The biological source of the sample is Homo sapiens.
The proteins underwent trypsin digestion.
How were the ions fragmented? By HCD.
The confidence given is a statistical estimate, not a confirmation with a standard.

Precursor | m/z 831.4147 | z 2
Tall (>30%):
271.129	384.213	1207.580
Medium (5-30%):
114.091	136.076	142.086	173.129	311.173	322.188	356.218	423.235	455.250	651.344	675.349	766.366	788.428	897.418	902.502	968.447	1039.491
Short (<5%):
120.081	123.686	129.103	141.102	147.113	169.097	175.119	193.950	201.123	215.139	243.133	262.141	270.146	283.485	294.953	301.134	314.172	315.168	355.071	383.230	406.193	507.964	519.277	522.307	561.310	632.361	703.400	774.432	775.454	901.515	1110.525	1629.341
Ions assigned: 120.08 immonium F; 175.12 y1+; 311.17 int APAA; 322.19 y2+; 423.24 y3+; 522.31 y4+; 651.34 y5+; 766.37 y6+; 897.42 y7+; 968.45 y8+; 1039.49 y9+; 1110.53 y10+; 1207.58 y11+
Peptide: [Carbamyl]-VQLAPAAAMDEVTFR
Chance of being right: 0.90
Alternatives: none
Formula: C72H116N20O23S; Monoisotopic mass: 1660.8243 Da; Precursor mass error: -5.7 ppm; Matched intensity: 25%; Species: Homo sapiens; Order taken from the database: V1-A4